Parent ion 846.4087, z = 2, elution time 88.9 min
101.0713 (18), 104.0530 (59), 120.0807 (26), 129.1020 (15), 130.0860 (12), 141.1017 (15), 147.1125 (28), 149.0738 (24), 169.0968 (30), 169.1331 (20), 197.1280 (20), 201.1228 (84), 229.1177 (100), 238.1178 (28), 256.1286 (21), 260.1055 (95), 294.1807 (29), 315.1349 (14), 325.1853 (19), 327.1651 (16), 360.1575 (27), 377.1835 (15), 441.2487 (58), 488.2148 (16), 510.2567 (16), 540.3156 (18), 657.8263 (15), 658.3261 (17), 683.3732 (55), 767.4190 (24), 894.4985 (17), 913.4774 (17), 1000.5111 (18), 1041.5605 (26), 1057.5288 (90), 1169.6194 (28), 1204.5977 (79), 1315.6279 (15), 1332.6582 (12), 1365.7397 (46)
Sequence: DIMQFGSSNTAVFFK (0.99)
PTMs: none
Theoretical neutral mass: 1690.8025 Da
Precursor mass error: +0.2 ppm
Share of listed intensity explained: 66%
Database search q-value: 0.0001
Protein's organism: Marchantia polymorpha
Neutral mass: 1690.803 Da
Residues whose order the peaks leave open: D1-I2, S8-A11
Peak identities: 229.1177: b2, 260.1055: int(MQ), 1057.5288: y10, 201.1228: a2, 1204.5977: y11, 104.0530: Imm-M, 441.2487: y3, 294.1807: y2, 147.1125: y1, 360.1575: b3, 120.0807: Imm-F, 540.3156: y4, 101.0713: Imm-Q, 1000.5111: y9, 658.3261: y12-H2O^2+i, 913.4774: y8, 488.2148: b4, 1315.6279: y12-NH3, 657.8263: y12-H2O^2, 129.1020: y1-H2O, 1332.6582: y12, 130.0860: y1-NH3
Probable second peptide in the scan: ASPAPVQFTALVFTDK, 2+, precursor 846.46. Ions: 256.1286: b3, 327.1651: b4, 510.2567: y4, 1041.5605: y9, 1169.6194: y10, 1365.7397: y12

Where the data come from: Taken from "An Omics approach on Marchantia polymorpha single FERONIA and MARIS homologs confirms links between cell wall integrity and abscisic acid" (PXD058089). The analysed material came from Marchantia polymorpha. Recorded for this sample: run type: fraction series; material: thallus with rhizoids; pooled conditions: Tak-1, Tak-2, Mpfer-1, Mpmri-1; extract: strong cation exchange fractionation; fraction: SCX fraction 6. Cleavage enzyme: trypsin. The mass spectrometer used was Q Exactive Plus, with HCD as the fragmentation method.